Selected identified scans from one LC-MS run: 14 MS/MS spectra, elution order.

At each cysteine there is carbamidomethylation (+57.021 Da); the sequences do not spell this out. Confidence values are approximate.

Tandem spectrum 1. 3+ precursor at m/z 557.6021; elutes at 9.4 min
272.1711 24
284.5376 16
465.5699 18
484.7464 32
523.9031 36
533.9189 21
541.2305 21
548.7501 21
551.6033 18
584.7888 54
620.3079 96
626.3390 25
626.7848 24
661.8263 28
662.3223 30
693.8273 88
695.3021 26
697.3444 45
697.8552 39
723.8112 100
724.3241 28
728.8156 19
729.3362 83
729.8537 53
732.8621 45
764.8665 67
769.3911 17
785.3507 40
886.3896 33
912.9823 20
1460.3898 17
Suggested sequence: AAAAM[+15.9949]AAEGREPPQER
Estimated confidence: 90%
Chemical formula: C67H111N23O25S
Precursor error: +0.2 ppm
Labelled peaks:
- 484.7464: y8++
- 533.9189: y15+++
- 551.6033: p-H2O+++
- 584.7888: y10++
- 620.3079: y11++
- 661.8263: y12-CH4SO++
- 662.3223: y12-CH4SO++ isotope
- 693.8273: y12++
- 697.3444: y13-CH4SO++
- 729.3362: y13++
- 732.8621: y14-CH4SO++
- 764.8665: y14++

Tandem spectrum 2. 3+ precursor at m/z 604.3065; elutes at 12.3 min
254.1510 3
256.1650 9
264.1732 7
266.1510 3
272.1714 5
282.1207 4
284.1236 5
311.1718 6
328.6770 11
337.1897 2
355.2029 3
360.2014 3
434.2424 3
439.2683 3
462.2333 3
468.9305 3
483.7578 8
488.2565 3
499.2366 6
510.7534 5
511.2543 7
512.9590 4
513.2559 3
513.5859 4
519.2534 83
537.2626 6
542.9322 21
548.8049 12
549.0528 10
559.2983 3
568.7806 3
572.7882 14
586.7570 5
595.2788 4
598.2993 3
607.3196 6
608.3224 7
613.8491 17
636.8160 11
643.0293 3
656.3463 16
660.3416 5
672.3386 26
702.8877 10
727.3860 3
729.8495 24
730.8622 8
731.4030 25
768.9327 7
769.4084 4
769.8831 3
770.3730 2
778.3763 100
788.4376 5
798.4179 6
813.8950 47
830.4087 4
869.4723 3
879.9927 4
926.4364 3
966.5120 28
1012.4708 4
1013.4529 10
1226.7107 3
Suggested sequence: ALAPDAQASRPAAETGER
Estimated confidence: 99%
Chemical formula: C74H123N25O28
Precursor error: +0.4 ppm
Labelled peaks:
- 256.1650: b3
- 284.1236: int APD
- 462.2333: y4
- 519.2534: y15+++
- 537.2626: y10++
- 542.9322: y16+++
- 572.7882: y11++
- 598.2993: p-H2O+++
- 636.8160: y12++
- 672.3386: y13++
- 729.8495: y14++
- 778.3763: y15++
- 813.8950: y16++
- 830.4087: y8

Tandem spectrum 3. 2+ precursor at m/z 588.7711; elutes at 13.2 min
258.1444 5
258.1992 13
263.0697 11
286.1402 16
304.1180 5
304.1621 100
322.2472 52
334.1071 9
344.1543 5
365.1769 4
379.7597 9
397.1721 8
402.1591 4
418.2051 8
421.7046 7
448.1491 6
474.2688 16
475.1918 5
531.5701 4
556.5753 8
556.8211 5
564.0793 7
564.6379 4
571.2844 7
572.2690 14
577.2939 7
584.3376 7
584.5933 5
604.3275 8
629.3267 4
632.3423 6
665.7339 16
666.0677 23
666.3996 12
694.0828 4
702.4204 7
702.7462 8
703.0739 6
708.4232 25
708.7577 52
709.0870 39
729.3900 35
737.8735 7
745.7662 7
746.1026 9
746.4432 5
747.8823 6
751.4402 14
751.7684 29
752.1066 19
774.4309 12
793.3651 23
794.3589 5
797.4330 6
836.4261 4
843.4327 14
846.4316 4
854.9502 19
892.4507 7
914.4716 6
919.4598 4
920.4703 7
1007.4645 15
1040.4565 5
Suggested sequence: M[+15.9949]DANPTLGEGR
Estimated confidence: 90%
Chemical formula: C46H77N15O19S
Precursor error: +3.0 ppm
Labelled peaks:
- 263.0697: b2
- 334.1071: b3
- 344.1543: y3-NH3
- 418.2051: y4
- 448.1491: b4
- 632.3423: y6
- 729.3900: y7
- 843.4327: y8
- 914.4716: y9
Likely co-fragmented peptide: AVDVSEATTER/2 at m/z 589.29, with b3 286.1402, y2 304.1621, y5 577.2939, y7 793.3651, y9 1007.4645

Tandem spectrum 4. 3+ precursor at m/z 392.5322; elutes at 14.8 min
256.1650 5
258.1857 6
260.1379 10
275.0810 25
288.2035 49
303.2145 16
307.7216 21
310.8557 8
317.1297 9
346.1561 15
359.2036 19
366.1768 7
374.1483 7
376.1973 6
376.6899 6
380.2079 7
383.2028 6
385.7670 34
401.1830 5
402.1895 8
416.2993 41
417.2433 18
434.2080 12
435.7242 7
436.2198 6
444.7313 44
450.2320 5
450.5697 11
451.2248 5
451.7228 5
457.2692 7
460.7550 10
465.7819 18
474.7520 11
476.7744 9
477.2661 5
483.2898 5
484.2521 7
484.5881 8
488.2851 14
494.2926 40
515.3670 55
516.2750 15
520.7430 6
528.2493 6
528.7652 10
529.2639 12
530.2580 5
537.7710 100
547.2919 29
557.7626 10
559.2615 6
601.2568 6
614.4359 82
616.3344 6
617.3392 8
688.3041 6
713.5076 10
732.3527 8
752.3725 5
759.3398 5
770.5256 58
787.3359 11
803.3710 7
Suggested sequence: TWRDEAEIR
Estimated confidence: 99%
Chemical formula: C50H78N16O17
Precursor error: +1.4 ppm
Labelled peaks:
- 260.1379: a2
- 288.2035: y2
- 417.2433: y3
- 435.7242: y7-H2O++
- 436.2198: y7-NH3++
- 444.7313: y7++
- 488.2851: y4
- 528.7652: y8-H2O++
- 529.2639: y8-H2O++ isotope
- 537.7710: y8++
- 559.2615: b4
- 688.3041: b5
- 732.3527: y6
- 759.3398: b6
Likely co-fragmented peptide: GEGCGVVVLKR/3 at m/z 391.88, with y2 303.2145, y3 416.2993, y4 515.3670, y5 614.4359, y6 713.5076, y7 770.5256

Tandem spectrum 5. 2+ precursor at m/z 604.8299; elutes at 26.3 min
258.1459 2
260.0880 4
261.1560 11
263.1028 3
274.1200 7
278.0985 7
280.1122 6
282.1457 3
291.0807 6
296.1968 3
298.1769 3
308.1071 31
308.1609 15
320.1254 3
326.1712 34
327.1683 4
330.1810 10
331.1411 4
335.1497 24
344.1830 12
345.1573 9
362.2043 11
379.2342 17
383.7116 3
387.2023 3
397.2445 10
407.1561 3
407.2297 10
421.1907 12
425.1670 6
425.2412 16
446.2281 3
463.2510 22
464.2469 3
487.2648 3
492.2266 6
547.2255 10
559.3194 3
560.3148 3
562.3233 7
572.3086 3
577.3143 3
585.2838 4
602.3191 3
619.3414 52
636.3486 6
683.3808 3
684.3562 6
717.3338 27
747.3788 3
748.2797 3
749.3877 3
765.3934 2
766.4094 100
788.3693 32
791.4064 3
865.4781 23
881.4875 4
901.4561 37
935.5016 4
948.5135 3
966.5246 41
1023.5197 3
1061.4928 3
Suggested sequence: ELTVFGVTTNK
Estimated confidence: 99%
Chemical formula: C54H89N13O18
Precursor error: +0.3 ppm
Labelled peaks:
- 258.1459: int GVT
- 261.1560: y2
- 326.1712: b3-H2O
- 344.1830: b3
- 362.2043: y3
- 383.7116: y7++
- 425.2412: b4-H2O
- 446.2281: y4-NH3
- 463.2510: y4
- 562.3233: y5
- 572.3086: b5-H2O
- 602.3191: y6-NH3
- 619.3414: y6
- 749.3877: y7-NH3
- 766.4094: y7
- 865.4781: y8
- 948.5135: b9
- 966.5246: y9

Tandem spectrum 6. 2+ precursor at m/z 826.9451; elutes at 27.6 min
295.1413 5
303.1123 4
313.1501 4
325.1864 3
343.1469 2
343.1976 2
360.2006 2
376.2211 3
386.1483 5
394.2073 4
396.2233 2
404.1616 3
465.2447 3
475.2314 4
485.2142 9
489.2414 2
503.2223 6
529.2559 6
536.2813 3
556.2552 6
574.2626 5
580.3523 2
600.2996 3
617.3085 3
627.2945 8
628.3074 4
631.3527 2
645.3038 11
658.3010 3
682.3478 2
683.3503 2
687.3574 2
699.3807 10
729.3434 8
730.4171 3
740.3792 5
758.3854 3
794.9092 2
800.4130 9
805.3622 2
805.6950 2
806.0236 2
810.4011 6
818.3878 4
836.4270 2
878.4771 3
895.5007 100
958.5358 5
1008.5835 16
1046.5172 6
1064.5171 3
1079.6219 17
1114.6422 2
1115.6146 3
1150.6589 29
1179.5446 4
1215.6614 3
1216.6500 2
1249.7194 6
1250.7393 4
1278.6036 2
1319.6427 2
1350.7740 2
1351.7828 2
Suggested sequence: AACTVAAIPVPIEQGR
Estimated confidence: 99%
Chemical formula: C71H121N21O22S
Precursor error: +2.5 ppm
Labelled peaks:
- 303.1123: b3
- 343.1976: int TVAA
- 360.2006: y3
- 386.1483: b4-H2O
- 404.1616: b4
- 475.2314: a5
- 485.2142: b5-H2O
- 489.2414: y4
- 503.2223: b5
- 556.2552: b6-H2O
- 574.2626: b6
- 617.3085: a7
- 627.2945: b7-H2O
- 645.3038: b7
- 682.3478: y6-NH3
- 699.3807: y6
- 740.3792: b8-H2O
- 758.3854: b8
- 878.4771: y8-NH3
- 895.5007: y8
- 1008.5835: y9
- 1079.6219: y10
- 1150.6589: y11
- 1249.7194: y12
- 1350.7740: y13
- 1351.7828: y13 isotope
Likely co-fragmented peptide: LQVEHTVTEQVTGVDLVQSQLR/3 at m/z 827.11, with y5 631.3527, y6 730.4171, y8 958.5358, y11 1215.6614

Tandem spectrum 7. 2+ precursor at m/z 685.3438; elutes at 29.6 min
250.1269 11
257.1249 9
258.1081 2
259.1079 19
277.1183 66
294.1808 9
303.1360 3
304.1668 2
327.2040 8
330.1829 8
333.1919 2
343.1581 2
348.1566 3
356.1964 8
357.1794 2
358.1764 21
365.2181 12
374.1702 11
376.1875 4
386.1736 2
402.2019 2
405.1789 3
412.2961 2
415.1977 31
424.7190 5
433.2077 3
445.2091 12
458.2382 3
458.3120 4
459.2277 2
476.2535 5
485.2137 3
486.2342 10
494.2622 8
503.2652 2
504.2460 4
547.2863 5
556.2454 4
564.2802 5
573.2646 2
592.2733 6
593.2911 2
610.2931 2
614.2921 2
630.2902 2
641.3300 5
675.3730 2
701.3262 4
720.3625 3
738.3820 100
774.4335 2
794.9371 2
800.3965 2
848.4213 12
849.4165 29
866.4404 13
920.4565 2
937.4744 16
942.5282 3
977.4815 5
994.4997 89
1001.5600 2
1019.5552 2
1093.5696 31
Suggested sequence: EFVGAQPFEAFK
Estimated confidence: 99%
Chemical formula: C66H92N14O18
Precursor error: +1.2 ppm
Labelled peaks:
- 257.1249: int GAQ
- 259.1079: b2-H2O
- 277.1183: b2
- 294.1808: y2
- 304.1668: int FVG
- 348.1566: int FEA
- 358.1764: b3-H2O
- 365.2181: y3
- 374.1702: int PFE
- 376.1875: b3
- 415.1977: b4-H2O
- 424.7190: y7-H2O++
- 433.2077: b4
- 445.2091: int PFEA
- 476.2535: y4-H2O
- 486.2342: b5-H2O
- 494.2622: y4
- 504.2460: b5
- 547.2863: y10++
- 592.2733: int PFEAF
- 614.2921: b6-H2O
- 641.3300: y5
- 738.3820: y6
- 849.4165: y7-NH3
- 866.4404: y7
- 920.4565: y8-NH3
- 937.4744: y8
- 977.4815: y9-NH3
- 994.4997: y9
- 1093.5696: y10

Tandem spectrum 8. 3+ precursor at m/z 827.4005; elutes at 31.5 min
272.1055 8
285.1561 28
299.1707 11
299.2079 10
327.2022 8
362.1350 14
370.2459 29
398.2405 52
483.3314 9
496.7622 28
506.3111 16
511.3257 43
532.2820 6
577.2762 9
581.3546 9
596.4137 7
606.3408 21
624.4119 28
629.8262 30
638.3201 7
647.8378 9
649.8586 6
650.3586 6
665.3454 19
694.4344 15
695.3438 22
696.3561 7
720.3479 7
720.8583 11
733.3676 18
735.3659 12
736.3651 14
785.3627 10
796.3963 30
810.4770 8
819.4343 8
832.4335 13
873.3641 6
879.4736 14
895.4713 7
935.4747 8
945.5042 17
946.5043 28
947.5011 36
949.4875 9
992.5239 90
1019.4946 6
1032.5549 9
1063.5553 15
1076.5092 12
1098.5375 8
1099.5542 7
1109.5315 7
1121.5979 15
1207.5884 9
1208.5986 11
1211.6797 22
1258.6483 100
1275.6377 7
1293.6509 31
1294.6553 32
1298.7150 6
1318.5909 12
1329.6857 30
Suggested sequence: DMTGPTTVASDLEVAPVTGGSATFR
Estimated confidence: 90%
Chemical formula: C105H170N28O39S
Precursor error: -4.2 ppm
Labelled peaks:
- 496.7622: y10++
- 532.2820: y11++
- 638.3201: y6
- 695.3438: y7
- 785.3627: b8-H2O
- 796.3963: y8
- 895.4713: y9
- 992.5239: y10
- 1063.5553: y11
- 1318.5909: b13

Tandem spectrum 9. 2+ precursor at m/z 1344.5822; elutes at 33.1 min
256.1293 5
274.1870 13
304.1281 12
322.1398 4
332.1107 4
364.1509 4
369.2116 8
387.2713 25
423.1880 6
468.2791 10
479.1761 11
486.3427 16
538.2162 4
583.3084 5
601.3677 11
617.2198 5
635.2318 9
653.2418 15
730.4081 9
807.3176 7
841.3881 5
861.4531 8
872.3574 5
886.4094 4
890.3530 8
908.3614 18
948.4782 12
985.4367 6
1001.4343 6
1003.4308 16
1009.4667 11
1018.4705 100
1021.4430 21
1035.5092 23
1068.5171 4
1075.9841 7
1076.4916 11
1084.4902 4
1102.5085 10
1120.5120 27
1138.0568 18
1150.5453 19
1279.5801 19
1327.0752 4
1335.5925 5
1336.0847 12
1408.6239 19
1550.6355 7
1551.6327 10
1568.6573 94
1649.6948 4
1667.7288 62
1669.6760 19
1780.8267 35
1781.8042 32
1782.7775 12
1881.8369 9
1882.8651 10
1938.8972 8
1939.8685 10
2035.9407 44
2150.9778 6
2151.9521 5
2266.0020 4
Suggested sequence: SSFTDDPGTLVCEEDSSMEDVLVR
Estimated confidence: 99%
Chemical formula: C110H174N28O46S2
Precursor error: -3.0 ppm
Labelled peaks:
- 256.1293: int PGT
- 274.1870: y2
- 304.1281: b3-H2O
- 322.1398: b3
- 332.1107: int TDD
- 364.1509: int FTD
- 369.2116: int PGTL
- 387.2713: y3
- 423.1880: b4
- 468.2791: int PGTLV
- 479.1761: int FTDD
- 486.3427: y4
- 538.2162: b5
- 601.3677: y5
- 635.2318: b6-H2O
- 653.2418: b6
- 730.4081: y6
- 807.3176: b8
- 861.4531: y7
- 890.3530: b9-H2O
- 908.3614: b9
- 948.4782: y8
- 1003.4308: b10-H2O
- 1009.4667: y18-H2O++
- 1018.4705: y18++
- 1021.4430: b10
- 1035.5092: y9
- 1075.9841: y19++
- 1076.4916: y19++ isotope
- 1102.5085: b11-H2O
- 1120.5120: b11
- 1150.5453: y10
- 1279.5801: y11
- 1335.5925: p-H2O++
- 1336.0847: p-NH3++
- 1408.6239: y12
- 1550.6355: y13-H2O
- 1551.6327: y13-NH3
- 1568.6573: y13
- 1649.6948: y14-H2O
- 1667.7288: y14
- 1780.8267: y15
- 1881.8369: y16
- 1938.8972: y17
- 2035.9407: y18
- 2150.9778: y19
- 2266.0020: y20

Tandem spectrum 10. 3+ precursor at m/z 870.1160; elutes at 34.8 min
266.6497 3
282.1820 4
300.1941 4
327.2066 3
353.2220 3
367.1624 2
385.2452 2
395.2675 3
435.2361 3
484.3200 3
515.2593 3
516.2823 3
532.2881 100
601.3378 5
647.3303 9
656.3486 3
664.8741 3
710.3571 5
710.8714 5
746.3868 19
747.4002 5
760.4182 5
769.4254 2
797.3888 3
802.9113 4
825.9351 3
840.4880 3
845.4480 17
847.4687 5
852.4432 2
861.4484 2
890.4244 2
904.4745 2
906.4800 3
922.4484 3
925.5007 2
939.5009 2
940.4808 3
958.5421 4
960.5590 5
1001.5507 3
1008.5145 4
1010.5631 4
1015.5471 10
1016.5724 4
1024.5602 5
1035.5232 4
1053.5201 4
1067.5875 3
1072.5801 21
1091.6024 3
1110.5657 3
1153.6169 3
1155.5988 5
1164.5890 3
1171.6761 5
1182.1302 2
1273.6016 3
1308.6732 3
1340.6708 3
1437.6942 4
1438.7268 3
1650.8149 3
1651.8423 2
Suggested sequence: VLSIAYNYEGPTEVGGLVVDPPYR
Estimated confidence: 99%
Chemical formula: C120H182N28O37
Precursor error: +1.6 ppm
Labelled peaks:
- 266.6497: y4++
- 282.1820: b3-H2O
- 300.1941: b3
- 327.2066: int VGGL
- 385.2452: int LSIA
- 395.2675: b4-H2O
- 435.2361: y3
- 484.3200: b5
- 515.2593: y4-NH3
- 532.2881: y4
- 746.3868: y6
- 845.4480: y7
- 906.4800: b8-H2O
- 958.5421: y8
- 1015.5471: y9
- 1035.5232: b9-H2O
- 1053.5201: b9
- 1072.5801: y10
- 1110.5657: b10
- 1153.6169: y11-H2O
- 1437.6942: b13
- 1650.8149: b16

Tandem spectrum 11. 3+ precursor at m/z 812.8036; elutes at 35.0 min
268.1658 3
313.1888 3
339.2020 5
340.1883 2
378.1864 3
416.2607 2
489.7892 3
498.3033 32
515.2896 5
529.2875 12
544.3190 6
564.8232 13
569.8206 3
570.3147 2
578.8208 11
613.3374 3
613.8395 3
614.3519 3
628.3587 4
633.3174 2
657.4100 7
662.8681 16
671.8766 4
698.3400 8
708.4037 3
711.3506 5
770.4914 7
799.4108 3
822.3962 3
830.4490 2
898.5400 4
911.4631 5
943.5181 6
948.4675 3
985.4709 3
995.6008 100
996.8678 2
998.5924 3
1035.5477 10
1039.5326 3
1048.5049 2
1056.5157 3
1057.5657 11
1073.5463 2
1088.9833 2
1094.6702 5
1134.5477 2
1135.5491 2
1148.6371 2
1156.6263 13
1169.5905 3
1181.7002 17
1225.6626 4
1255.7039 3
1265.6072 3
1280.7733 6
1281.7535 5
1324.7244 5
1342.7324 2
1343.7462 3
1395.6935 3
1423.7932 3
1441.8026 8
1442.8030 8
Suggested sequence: LPFKETAGVGGVVSVPQLLQLQR
Estimated confidence: 99%
Chemical formula: C111H186N30O31
Precursor error: -0.4 ppm
Labelled peaks:
- 313.1888: int VGGV
- 339.2020: int PQL
- 416.2607: y3
- 489.7892: y8-NH3++
- 498.3033: y8++
- 529.2875: b11++
- 544.3190: y4
- 569.8206: b12-H2O++
- 570.3147: b12-NH3++
- 578.8208: b12++
- 628.3587: b13++
- 657.4100: y5
- 662.8681: b14-H2O++
- 671.8766: b14++
- 770.4914: y6
- 898.5400: y7
- 943.5181: b9
- 995.6008: y8
- 1057.5657: b11
- 1094.6702: y9
- 1156.6263: b12
- 1181.7002: y10
- 1255.7039: b13
- 1280.7733: y11
- 1324.7244: b14-H2O
- 1342.7324: b14
- 1343.7462: b14 isotope
- 1423.7932: b15-H2O
- 1441.8026: b15
- 1442.8030: b15 isotope

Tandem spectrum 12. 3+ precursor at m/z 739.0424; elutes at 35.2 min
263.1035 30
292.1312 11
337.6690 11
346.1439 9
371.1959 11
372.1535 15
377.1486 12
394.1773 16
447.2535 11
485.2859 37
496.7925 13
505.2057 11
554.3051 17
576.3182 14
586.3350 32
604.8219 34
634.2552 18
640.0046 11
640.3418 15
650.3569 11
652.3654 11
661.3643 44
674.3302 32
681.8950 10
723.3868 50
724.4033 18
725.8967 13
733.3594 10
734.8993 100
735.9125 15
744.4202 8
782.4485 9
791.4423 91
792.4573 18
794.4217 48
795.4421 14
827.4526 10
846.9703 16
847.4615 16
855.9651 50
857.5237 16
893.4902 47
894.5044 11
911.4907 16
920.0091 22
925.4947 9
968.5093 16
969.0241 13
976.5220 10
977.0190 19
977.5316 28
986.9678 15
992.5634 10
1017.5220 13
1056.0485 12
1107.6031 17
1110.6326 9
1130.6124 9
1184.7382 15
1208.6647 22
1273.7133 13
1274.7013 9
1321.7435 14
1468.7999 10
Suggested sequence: DFNQELFLTDVVAHTPAAAR
Estimated confidence: 99%
Chemical formula: C99H151N27O31
Precursor error: -0.7 ppm
Labelled peaks:
- 263.1035: b2
- 371.1959: int QEL
- 372.1535: int NQE
- 377.1486: b3
- 447.2535: y9++
- 485.2859: y5
- 496.7925: y10++
- 505.2057: b4
- 554.3051: y11++
- 586.3350: y6
- 604.8219: y12++
- 634.2552: b5
- 652.3654: y13-H2O++
- 661.3643: y13++
- 723.3868: y7
- 725.8967: y14-H2O++
- 733.3594: p-NH3+++
- 734.8993: y14++
- 782.4485: y15-H2O++
- 791.4423: y15++
- 794.4217: y8
- 846.9703: y16-H2O++
- 847.4615: y16-NH3++
- 855.9651: y16++
- 893.4902: y9
- 911.4907: y17-NH3++
- 920.0091: y17++
- 968.5093: y18-NH3++
- 977.0190: y18++
- 992.5634: y10
- 1107.6031: y11
- 1208.6647: y12
- 1321.7435: y13
- 1468.7999: y14

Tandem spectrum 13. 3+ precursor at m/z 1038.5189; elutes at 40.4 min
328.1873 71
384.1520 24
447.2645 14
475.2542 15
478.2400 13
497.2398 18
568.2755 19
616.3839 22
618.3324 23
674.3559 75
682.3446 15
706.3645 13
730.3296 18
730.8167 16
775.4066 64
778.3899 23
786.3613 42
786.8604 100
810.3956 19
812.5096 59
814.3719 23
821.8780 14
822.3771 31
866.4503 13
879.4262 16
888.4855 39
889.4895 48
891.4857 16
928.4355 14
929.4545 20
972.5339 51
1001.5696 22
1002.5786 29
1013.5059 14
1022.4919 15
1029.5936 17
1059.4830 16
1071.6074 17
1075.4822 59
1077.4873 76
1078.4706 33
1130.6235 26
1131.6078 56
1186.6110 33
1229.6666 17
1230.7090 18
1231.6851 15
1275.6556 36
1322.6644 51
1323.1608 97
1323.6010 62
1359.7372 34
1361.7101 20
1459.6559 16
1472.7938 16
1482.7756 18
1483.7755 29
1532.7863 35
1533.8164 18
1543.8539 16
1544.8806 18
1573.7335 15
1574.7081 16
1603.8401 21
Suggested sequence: LPENVEM[+15.9949]VM[+15.9949]PGDNIAIEVELITPVAMEK
Estimated confidence: 90%
Chemical formula: C135H225N31O46S3
Precursor error: -1.1 ppm
Labelled peaks:
- 478.2400: y4
- 674.3559: y6
- 682.3446: b6
- 775.4066: y7
- 888.4855: y8
- 928.4355: b8
- 1001.5696: y9
- 1075.4822: b9
- 1130.6235: y10
- 1229.6666: y11

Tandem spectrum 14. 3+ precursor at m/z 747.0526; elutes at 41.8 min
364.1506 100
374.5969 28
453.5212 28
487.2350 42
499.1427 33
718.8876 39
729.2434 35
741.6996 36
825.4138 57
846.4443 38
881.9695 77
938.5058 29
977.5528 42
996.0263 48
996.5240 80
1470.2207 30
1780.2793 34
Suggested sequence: TFDILDVSELEFLDEAVRK
Estimated confidence: 90%
Chemical formula: C101H159N23O34
Precursor error: -2.7 ppm
Labelled peaks:
- 364.1506: b3
- 825.4138: y14++
- 881.9695: y15++
- 938.5058: y16++
- 977.5528: y8
- 996.0263: y17++
- 996.5240: y17++ isotope

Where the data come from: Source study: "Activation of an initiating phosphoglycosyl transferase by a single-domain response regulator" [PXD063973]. This one is from Myxococcus xanthus DK 1622. Sample details: strain: DK1622 background; material: cells. The sample was digested using trypsin. Acquired on Orbitrap Exploris 480 with HCD.